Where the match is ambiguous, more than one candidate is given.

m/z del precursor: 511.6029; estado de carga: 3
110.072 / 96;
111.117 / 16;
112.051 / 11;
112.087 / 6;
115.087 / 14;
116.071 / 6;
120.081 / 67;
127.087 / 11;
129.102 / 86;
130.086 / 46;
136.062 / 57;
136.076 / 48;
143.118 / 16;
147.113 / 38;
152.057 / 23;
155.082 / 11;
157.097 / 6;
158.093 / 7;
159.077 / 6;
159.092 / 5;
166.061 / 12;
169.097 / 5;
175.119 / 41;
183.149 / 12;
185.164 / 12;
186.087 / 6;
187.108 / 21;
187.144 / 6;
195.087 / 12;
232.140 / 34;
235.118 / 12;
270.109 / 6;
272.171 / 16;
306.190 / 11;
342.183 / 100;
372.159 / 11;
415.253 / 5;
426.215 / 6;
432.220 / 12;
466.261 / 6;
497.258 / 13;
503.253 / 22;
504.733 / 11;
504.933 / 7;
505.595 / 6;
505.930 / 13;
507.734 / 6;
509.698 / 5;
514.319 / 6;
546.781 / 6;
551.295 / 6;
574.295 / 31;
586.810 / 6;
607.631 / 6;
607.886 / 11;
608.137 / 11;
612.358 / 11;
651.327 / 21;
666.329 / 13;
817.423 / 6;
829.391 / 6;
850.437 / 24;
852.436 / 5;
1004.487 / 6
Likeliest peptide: RRTPGDYIAAAEGR (firm, 99%)
Molecular formula: C64H105N23O21 | Theoretical neutral mass: 1531.7855 Da | Matched intensity: 34% | Backbone bonds with an ion: 7 of 13 | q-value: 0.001 | Organism: Caulobacter vibrioides | Precursor neutral mass: 1531.787 Da | Stretches of unproven order: R1-D6, Y7-I8
Fragment ions:
112.087	imm R-17
136.076	imm Y
158.093	y1-17
175.119	y1
232.140	y2
270.109	int. PGD
342.183	b6^2
432.220	y4
503.253	y5
505.595	p-18^3
505.930	p-17^3
551.295	b10^2
574.295	y6
586.810	b11^2
651.327	b12^2
666.329	b6-17
829.391	b7-17
850.437	y8
1004.487	y10-18

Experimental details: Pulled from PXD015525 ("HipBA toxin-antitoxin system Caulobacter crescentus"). Biological source: Caulobacter vibrioides NA1000. Cells lysed by pressure disruption, TCA/acetone protein precipitation, Lys-C/trypsin digestion, SCX fractionation, Fe-IMAC phosphopeptide enrichment; nano-LC C18 reversed phase, Q Exactive data-dependent MS/MS, positive mode. Conditions of this sample: strain: NA1000; material: cells; genotype: wild type; time: exponential phase; medium: PYE; extract: SCX fraction, IMAC phosphopeptide enrichment. Proteins were subjected to digestion with trypsin. Spectra were acquired by HCD fragmentation; the instrument was Q Exactive.